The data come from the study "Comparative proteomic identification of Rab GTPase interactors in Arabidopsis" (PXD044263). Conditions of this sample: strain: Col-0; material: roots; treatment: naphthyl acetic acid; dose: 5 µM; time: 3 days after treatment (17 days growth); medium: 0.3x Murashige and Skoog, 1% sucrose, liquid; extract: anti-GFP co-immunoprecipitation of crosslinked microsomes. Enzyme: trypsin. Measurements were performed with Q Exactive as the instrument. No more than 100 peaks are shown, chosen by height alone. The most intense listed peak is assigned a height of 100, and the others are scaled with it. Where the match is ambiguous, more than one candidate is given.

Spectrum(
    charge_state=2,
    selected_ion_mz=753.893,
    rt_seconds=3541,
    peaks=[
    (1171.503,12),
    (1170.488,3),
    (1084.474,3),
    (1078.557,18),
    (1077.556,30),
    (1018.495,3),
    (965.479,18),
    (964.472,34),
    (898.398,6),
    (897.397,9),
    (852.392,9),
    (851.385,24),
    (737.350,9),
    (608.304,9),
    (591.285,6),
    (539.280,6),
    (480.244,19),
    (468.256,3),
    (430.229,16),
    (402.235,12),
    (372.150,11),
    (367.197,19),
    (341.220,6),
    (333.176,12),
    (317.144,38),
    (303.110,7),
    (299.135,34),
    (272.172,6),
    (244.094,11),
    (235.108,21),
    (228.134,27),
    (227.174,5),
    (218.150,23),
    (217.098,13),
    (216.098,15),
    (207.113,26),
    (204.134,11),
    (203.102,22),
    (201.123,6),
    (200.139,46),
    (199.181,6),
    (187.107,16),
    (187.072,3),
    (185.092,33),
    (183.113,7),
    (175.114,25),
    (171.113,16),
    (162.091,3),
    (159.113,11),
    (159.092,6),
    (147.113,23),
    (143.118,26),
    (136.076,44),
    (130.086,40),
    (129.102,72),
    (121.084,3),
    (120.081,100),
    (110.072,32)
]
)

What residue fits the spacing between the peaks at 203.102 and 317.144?
Subtraction gives 114.042, which matches the residue mass of asparagine (N) (114.043).

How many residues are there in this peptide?
13 residues.

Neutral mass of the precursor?
Using (m/z − 1.00728) × 2, the mass is 1505.771 Da.

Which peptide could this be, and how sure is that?
TTNILLNEQFDAK [99%]

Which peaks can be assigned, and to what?
y1 +K (147.113) | y2 +A (218.150) | y3 +D (333.176) | y4 +F (480.244) | y5 +Q (608.304) | y6 +E (737.350) | y7 +N (851.385) | y8 +L (964.472) | y9 +L (1077.556) | y9^2 (539.280) | b2 +TT (203.102) | b3 +N (317.144) | b4 +I (430.229) | y1-H2O (129.102) | y1-NH3 (130.086) | y2-H2O (200.139) | y2-NH3 (201.123) | b2-H2O (185.092) | b3-H2O (299.135) | a4 (402.235) | int. DA (187.072) | int. IL-CO (199.181) | int. TN (216.098) | int. IL (227.174) | int. NI (228.134) | int. NE (244.094) | int. NIL (341.220) | int. NEQ (372.150) | imm F (120.081) | imm F M+1 (121.084) | y7 M+1 (852.392) | y8 M+1 (965.479) | y9 M+1 (1078.557)

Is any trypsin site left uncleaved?
None.

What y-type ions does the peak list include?
y1, y2, y3, y4, y5, y6, y7, y8 and y9.